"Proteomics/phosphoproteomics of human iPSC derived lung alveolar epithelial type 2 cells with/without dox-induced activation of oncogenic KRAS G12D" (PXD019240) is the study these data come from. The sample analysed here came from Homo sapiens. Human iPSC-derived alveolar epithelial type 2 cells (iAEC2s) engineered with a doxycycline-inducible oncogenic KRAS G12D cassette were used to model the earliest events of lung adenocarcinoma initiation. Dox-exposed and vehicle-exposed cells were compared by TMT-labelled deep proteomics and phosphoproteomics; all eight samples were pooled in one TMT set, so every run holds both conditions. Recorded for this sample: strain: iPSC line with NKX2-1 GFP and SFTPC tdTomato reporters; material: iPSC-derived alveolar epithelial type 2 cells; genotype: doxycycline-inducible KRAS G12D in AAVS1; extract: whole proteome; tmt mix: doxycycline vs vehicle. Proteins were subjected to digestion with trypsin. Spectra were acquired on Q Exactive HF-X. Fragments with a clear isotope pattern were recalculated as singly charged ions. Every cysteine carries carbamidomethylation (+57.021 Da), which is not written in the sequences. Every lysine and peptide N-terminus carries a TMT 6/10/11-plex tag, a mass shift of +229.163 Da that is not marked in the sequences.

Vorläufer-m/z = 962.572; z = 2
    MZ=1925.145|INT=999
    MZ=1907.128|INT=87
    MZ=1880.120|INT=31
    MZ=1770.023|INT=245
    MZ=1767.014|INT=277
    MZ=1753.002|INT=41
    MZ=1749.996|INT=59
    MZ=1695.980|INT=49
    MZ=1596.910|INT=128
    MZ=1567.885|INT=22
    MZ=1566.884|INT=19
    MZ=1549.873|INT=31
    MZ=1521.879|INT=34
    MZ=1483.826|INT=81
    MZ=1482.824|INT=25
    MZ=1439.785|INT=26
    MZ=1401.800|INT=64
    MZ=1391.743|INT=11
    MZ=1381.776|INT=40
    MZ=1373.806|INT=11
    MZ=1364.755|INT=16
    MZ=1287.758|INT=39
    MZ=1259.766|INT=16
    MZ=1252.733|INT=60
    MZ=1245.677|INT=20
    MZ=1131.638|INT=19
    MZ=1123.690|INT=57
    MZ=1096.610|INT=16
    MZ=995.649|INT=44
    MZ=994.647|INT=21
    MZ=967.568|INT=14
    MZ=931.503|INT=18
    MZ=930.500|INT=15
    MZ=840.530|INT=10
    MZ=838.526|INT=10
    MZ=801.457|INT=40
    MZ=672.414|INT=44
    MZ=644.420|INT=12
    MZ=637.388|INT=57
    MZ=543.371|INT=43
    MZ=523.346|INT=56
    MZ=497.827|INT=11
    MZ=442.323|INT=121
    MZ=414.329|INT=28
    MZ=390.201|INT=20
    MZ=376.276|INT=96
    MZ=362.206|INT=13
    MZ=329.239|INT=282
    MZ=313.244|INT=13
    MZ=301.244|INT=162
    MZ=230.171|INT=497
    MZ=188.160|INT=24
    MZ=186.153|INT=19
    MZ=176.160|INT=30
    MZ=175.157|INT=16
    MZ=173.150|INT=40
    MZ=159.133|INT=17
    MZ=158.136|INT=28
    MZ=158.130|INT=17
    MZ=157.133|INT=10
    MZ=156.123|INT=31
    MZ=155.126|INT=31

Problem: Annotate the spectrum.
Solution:
230.17,tag ion
301.24,a1
329.24,b1
376.28,y1
414.33,a2
442.32,b2
523.35,y2
543.37,b3
637.39,y3
644.42,a4
672.41,b4
801.46,b5
930.50,b6
931.50,b6 isotope
994.65,y4
1123.69,y5
1252.73,y6
1259.77,a7
1287.76,b7
1364.76,y7-NH3
1373.81,a8
1381.78,y7
1401.80,b8
1482.82,y8

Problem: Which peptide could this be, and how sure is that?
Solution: VITEEEKNFK
Confidence: very high, 99%

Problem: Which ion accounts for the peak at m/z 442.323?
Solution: The annotation at m/z 442.323 is b2, which stands for the first 2 residues (VI), charge 1+.